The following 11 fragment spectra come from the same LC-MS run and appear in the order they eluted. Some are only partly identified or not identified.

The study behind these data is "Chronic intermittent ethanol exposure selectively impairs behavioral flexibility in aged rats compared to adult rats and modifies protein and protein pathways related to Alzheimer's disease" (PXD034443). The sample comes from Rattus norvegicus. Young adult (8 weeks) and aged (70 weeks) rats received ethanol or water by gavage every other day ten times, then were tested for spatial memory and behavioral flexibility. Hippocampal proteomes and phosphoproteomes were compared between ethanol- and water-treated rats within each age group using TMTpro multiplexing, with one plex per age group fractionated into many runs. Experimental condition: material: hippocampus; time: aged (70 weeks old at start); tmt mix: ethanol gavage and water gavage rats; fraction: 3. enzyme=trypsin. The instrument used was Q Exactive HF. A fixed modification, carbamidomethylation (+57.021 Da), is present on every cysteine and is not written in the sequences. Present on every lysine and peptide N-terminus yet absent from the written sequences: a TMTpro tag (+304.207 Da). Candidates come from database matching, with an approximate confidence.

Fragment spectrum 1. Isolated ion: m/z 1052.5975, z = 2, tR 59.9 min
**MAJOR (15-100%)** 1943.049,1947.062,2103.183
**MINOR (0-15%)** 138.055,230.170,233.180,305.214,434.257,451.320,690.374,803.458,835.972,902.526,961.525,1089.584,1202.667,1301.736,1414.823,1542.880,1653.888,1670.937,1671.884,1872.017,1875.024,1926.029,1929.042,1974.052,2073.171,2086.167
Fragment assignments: no assignments
Possible peptides: unknown
Observed mass: 2103.180 Da

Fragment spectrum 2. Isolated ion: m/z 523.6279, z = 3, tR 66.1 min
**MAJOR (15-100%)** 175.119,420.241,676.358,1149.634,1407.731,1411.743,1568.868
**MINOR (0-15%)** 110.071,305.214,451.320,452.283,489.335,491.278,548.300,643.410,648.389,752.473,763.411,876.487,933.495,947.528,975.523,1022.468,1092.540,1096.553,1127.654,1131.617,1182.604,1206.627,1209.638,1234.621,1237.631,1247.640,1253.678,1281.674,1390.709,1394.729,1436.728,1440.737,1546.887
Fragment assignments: no assignments
Possible peptides: no peptide assigned
Observed mass: 1567.862 Da

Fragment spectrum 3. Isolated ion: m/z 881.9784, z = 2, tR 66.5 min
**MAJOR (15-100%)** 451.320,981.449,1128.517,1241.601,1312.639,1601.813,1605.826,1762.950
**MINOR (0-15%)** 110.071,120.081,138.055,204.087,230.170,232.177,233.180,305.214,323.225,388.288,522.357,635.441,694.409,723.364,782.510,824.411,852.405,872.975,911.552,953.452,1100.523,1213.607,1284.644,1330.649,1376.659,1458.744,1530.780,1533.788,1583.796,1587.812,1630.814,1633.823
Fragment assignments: y1 = 451.320 | y2 = 522.357 | y3 = 635.441 | y4 = 782.510 | y5 = 911.552 | b4 = 723.364 | b5 = 852.405 | b6 = 981.449 | b7 = 1128.517 | b8 = 1241.601 | b9 = 1312.639 | a5 = 824.411 | a6 = 953.452 | a7 = 1100.523 | a8 = 1213.607 | a9 = 1284.644 | prec-H2O++ = 872.975 | prec = 1762.950 | imm F = 120.081 | intact tag = 305.214
Possible peptides:
#1 Q[Ammonia-loss]YGSEEFLAK (70%)
Observed mass: 1761.942 Da

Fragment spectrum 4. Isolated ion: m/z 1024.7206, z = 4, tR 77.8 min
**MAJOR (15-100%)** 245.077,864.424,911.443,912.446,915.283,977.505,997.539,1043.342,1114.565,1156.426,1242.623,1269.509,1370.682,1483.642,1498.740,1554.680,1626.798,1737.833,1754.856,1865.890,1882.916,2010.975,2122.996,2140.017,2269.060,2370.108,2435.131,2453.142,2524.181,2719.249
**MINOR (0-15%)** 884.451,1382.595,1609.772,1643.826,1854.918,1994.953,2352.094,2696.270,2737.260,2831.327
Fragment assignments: y8 = 915.283 | y9 = 1043.342 | y10 = 1156.426 | y11 = 1269.509 | y12 = 1382.595 | y13 = 1483.642 | y14 = 1554.680 | b5 = 864.424 | b6 = 977.505 | b7 = 1114.565 | b8 = 1242.623 | b9 = 1370.682 | b10 = 1498.740 | b11 = 1626.798 | b12 = 1754.856 | b13 = 1882.916 | b14 = 2010.975 | b15 = 2140.017 | b16 = 2269.060 | b17 = 2370.108 | y2-H2O = 245.077 | b11-NH3 = 1609.772 | b12-NH3 = 1737.833 | b13-NH3 = 1865.890 | b15-NH3 = 2122.996 | b17-H2O = 2352.094 | b18-H2O = 2453.142 | b19-H2O = 2524.181 | b21-H2O = 2696.270 | a13 = 1854.918
Possible peptides:
#1 AACEQLHQQQQQQQEETTAATLLLQGEEEGEED plus a sodium ion in place of a proton (+21.982 Da), site not determined (90%)
Observed mass: 4094.853 Da

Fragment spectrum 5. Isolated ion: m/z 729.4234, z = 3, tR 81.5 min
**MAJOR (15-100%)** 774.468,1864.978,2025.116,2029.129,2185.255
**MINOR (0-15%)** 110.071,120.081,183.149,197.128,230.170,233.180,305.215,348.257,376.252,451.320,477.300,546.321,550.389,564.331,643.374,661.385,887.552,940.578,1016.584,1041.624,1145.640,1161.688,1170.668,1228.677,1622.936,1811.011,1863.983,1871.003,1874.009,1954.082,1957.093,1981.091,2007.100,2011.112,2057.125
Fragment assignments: no assignments
Possible peptides: unassigned
Observed mass: 2185.248 Da

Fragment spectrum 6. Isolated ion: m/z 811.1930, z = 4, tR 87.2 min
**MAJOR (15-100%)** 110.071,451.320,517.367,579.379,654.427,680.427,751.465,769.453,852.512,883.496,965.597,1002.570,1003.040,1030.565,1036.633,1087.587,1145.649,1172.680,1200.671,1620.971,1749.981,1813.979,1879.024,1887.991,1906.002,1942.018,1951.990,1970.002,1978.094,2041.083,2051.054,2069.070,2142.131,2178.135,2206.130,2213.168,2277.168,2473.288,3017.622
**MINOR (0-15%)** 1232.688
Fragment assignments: y1 = 451.320 | y2 = 579.379 | y3 = 680.427 | y4 = 751.465 | y5 = 852.512 | y6 = 965.597 | y7 = 1036.633 | y20 = 2473.288 | b2 = 517.367 | b3 = 654.427 | b4 = 769.453 | b5 = 883.496 | b6 = 1030.565 | b7 = 1087.587 | b8 = 1200.671 | b15 = 1970.002 | b16 = 2069.070 | b17 = 2206.130 | b18 = 2277.168 | y15-CH4SO = 1879.024 | y16-CH4SO = 1978.094 | b15-CH4SO = 1906.002 | b15-H2O = 1951.990 | b16-H2O = 2051.054 | b17-CH4SO = 2142.131 | b18-CH4SO = 2213.168 | a6 = 1002.570 | a8 = 1172.680 | a15 = 1942.018 | a16 = 2041.083 | a17 = 2178.135 | imm H = 110.071
Possible peptides:
#1 VIHDNFGIVEGLM[Oxidation]TTVHAITATQK and a sodium ion in place of a proton (+21.982 Da), position not fixed by the fragments (90%)
Observed mass: 3240.743 Da

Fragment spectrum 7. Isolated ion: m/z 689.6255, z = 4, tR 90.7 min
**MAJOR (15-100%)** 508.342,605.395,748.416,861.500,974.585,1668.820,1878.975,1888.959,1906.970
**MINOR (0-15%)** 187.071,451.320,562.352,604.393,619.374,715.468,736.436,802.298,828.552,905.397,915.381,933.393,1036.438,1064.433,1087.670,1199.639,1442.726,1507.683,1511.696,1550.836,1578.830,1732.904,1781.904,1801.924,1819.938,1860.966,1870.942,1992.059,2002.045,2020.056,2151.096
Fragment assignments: y1 = 451.320 | y2 = 508.342 | y3 = 605.395 | y4 = 736.436 | y13 = 1668.820 | y14 = 1781.904 | b3 = 562.352 | b4 = 619.374 | b5 = 748.416 | b6 = 861.500 | b7 = 974.585 | b8 = 1087.670 | b12 = 1578.830 | b14 = 1732.904 | b15 = 1819.938 | b16 = 1906.970 | b17 = 2020.056 | b18 = 2151.096 | b15-H2O = 1801.924 | b16-H2O = 1888.959 | b17-H2O = 2002.045 | a12 = 1550.836 | a16 = 1878.975 | a17 = 1992.059 | internal-GE = 187.071
Possible peptides:
#1 SGLGELILPENEPGSSIMPGK + a sodium ion in place of a proton (+21.982 Da) (site open) (90%)
Observed mass: 2754.473 Da

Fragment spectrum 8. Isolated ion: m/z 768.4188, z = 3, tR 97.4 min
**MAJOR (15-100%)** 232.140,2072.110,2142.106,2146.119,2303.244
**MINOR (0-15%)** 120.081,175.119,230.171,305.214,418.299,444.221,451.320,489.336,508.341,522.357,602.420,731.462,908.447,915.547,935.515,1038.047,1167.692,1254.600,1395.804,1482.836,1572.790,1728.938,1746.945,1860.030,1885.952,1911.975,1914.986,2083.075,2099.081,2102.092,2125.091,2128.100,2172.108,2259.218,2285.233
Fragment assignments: y1 = 175.119 | y2 = 232.140 | y4 = 444.221 | y8 = 908.447 | y14 = 1572.790 | y17 = 1885.952 | b1 = 418.299 | b2 = 489.336 | b3 = 602.420 | b4 = 731.462 | b10 = 1395.804 | b11 = 1482.836 | b13 = 1746.945 | b14 = 1860.030 | b16 = 2072.110 | y11-NH3 = 1254.600 | b6-H2O = 915.547 | b13-H2O = 1728.938 | prec = 2303.244 | intact tag = 305.214
Possible peptides:
#1 LALETTVLVESYTLPDGR with a sodium ion in place of a proton (+21.982 Da); the site is not settled (90%)
Observed mass: 2302.235 Da

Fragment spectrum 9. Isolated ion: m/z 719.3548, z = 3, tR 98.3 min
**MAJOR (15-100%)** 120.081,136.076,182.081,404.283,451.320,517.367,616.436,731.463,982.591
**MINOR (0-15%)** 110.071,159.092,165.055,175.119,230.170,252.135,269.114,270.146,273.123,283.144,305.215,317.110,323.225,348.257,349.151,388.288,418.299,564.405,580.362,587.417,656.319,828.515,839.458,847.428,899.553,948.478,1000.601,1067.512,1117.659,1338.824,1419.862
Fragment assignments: y1 = 182.081 | y2 = 269.114 | b1 = 404.283 | b2 = 517.367 | b3 = 616.436 | b4 = 731.463 | b5 = 828.515 | b6 = 899.553 | b7 = 1000.601 | b7-H2O = 982.591 | internal-PAT-H2O = 252.135 | internal-PAT = 270.146 | internal-GGDS = 317.110 | internal-YGQ = 349.151 | imm F = 120.081 | imm Y = 136.076 | intact tag = 305.215
Possible peptides:
#1 VLVDPATYGQFYGGDSY (99%)
Precursor mass error: -0.4 ppm | Intensity explained: 69% | Observed mass: 2155.043 Da

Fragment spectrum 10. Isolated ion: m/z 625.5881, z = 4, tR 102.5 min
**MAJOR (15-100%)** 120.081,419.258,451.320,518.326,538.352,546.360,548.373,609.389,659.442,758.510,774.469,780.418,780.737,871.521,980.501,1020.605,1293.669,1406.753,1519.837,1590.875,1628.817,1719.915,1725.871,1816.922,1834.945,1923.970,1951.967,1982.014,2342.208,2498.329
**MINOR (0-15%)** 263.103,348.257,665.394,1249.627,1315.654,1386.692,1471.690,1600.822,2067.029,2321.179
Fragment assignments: no assignments
Possible peptides: no confident match
Observed mass: 2498.323 Da

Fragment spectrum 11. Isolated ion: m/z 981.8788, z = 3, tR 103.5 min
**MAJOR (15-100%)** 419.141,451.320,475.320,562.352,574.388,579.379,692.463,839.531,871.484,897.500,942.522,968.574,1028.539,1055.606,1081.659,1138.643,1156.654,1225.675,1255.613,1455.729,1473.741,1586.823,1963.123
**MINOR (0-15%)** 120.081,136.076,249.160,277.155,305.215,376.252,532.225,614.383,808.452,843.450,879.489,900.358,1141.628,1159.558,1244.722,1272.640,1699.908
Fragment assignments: y1 = 451.320 | y2 = 579.379 | y3 = 692.463 | y4 = 839.531 | y5 = 968.574 | y6 = 1081.659 | y7 = 1244.722 | b1 = 376.252 | b2 = 475.320 | b3 = 574.388 | b6 = 871.484 | b7 = 942.522 | b8 = 1055.606 | b9 = 1156.654 | b12 = 1473.741 | b13 = 1586.823 | b14 = 1699.908 | y2-NH3 = 562.352 | b9-H2O = 1138.643 | b10-H2O = 1225.675 | b12-H2O = 1455.729 | internal-LY-CO = 249.160 | internal-LY = 277.155 | internal-TSDD = 419.141 | imm F = 120.081 | imm Y = 136.076 | intact tag = 305.215
Possible peptides:
#1 AVVGEE[Dehydrated]ALTSDDLLYLEFLQK (50%)
#2 AVVGE[Dehydrated]EALTSDDLLYLEFLQK (40%)
Observed mass: 2942.615 Da